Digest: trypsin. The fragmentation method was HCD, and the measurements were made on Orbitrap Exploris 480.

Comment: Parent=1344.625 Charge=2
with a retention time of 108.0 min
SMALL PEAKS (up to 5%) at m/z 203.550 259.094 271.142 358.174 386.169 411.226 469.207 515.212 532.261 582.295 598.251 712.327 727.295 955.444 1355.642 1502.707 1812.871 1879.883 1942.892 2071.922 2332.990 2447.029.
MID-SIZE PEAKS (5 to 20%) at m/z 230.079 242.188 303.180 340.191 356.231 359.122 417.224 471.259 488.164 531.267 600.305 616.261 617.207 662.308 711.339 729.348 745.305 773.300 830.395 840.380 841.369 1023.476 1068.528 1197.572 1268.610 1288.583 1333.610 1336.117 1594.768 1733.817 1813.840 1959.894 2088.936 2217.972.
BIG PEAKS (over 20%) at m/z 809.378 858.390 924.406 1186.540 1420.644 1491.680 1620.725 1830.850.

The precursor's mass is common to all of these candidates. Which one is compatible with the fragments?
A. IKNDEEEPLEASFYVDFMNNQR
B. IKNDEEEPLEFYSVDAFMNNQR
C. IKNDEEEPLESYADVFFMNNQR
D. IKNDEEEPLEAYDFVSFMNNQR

Selected: A, IKNDEEEPLEASFYVDFMNNQR. Matched b and y ions: 30 for A, 24 for B, 24 for C and 26 for D.

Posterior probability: 0.99
Explained peaks:
y2: 303.180
y3: 417.224
y4: 531.267
y5: 662.308
y6: 809.378
y7: 924.406
y8: 1023.476
y9: 1186.540
y10: 1333.610
y11: 1420.644
y12: 1491.680
y13: 1620.725
y14: 1733.817
y15: 1830.850
y16: 1959.894
y17: 2088.936
y18: 2217.972
b2: 242.188
b3: 356.231
b4: 471.259
b5: 600.305
b6: 729.348
b7: 858.390
b8: 955.444
b9: 1068.528
b10: 1197.572
b11: 1268.610
b12: 1355.642
b13: 1502.707
b16: 1879.883
y15-17: 1813.840
y16-17: 1942.892
y17-17: 2071.922
b5-18: 582.295
b6-18: 711.339
b7-18: 840.380
b7-17: 841.369
a7: 830.395
prec-17^2: 1336.117
ND internal: 230.079
EE internal: 259.094
EPL internal: 340.191
KND internal: 358.174
NDE internal: 359.122
PLEA internal: 411.226
NDEE internal: 488.164